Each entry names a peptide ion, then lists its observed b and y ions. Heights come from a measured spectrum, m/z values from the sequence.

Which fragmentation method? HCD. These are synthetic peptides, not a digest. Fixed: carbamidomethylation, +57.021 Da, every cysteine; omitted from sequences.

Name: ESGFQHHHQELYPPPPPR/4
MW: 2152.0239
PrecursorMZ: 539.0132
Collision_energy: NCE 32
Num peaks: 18
175.12 8 y1
233.64 9 y4^2
272.17 6 y2
282.17 21 y5^2
330.70 31 y6^2
369.22 40 y3
466.28 100 y4
480.71 2 b8^2
544.74 9 b9^2
563.33 59 y5
609.26 43 b10^2
660.38 13 y6
665.80 80 b11^2
686.29 2 b6
747.33 62 b12^2
795.86 1 b13^2
823.35 2 b7
960.41 2 b8

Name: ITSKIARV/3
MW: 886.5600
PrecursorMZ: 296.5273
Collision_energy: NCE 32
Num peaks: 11
215.14 2 b2
274.19 3 y2
293.71 7 y5^2
307.70 2 b6^2
337.22 8 y6^2
345.22 40 y3
387.75 2 y7^2
430.27 1 b4
458.31 100 y4
586.40 30 y5
673.44 13 y6

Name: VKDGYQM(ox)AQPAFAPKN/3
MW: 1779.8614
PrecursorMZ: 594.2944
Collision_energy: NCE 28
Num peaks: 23
133.06 9 y1
228.17 9 b2
261.16 4 y2
343.20 2 b3
346.17 4 b6^2
358.21 47 y3
372.71 45 y7^2
419.69 15 b7^2
429.25 13 y4
455.21 12 b8^2
519.24 16 b9^2
563.28 4 b5
567.77 1 b10^2
576.31 21 y5
603.28 1 b11^2
647.35 7 y6
691.34 9 b6
744.40 100 y7
838.38 7 b7
841.40 2 y15^2
909.41 14 b8
943.50 3 y9
1037.47 12 b9

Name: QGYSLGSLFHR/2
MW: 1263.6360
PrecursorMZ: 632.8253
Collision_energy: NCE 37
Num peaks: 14
175.12 47 y1
186.09 22 b2
312.18 15 y2
330.18 2 y5^2
349.15 13 b3
358.70 3 y6^2
459.25 18 y3
572.33 8 y4
659.36 19 y5
716.38 100 y6
829.47 30 y7
916.50 45 y8
1079.56 14 y9
1136.58 14 y10

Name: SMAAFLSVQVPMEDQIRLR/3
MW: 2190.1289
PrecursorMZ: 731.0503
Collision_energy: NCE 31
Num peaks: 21
175.12 7 y1
219.08 42 b2
288.20 2 y2
290.12 48 b3
343.23 3 y5^2
361.15 19 b4
508.22 5 b5
579.31 23 y9^2
621.31 2 b6
628.84 12 y10^2
685.45 15 y5
692.87 22 y11^2
742.41 28 y12^2
785.92 100 y13^2
800.47 4 y6
842.46 79 y14^2
916.00 65 y15^2
951.52 36 y16^2
987.04 47 y17^2
1157.61 9 y9
1256.68 1 y10

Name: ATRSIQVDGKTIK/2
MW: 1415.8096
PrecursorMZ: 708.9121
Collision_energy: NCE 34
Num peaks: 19
147.11 53 y1
260.20 34 y2
329.19 16 b3
361.24 30 y3
416.23 5 b4
501.30 5 y9^2
528.79 11 b10^2
529.31 10 b5
546.36 35 y5
579.32 95 b11^2
635.86 26 b12^2
657.37 23 b6
756.44 28 b7
871.46 100 b8
888.51 5 y8
928.48 33 b9
1056.58 50 b10
1157.63 16 b11
1270.71 6 b12

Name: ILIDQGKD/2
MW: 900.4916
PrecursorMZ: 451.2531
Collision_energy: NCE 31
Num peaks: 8
227.18 50 b2
262.14 20 y2
319.16 34 y3
338.17 3 y6^2
447.22 36 y4
562.25 58 y5
675.33 100 y6
788.41 81 y7

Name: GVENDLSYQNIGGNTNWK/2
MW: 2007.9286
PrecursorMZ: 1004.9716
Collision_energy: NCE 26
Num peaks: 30
147.11 8 y1
157.10 5 b2
286.14 4 b3
333.19 14 y2
400.18 5 b4
447.24 11 y3
515.21 14 b5
548.28 12 y4
628.29 16 b6
662.33 6 y5
715.33 11 b7
719.35 18 y6
747.87 2 y13^2
776.37 100 y7
862.41 5 y15^2
878.39 6 b8
889.45 24 y8
926.93 6 y16^2
1003.50 40 y9
1006.45 7 b9
1120.49 5 b10
1131.55 31 y10
1233.57 16 b11
1290.60 2 b12
1294.62 30 y11
1347.62 1 b13
1381.65 42 y12
1461.66 1 b14
1494.73 8 y13
1609.76 3 y14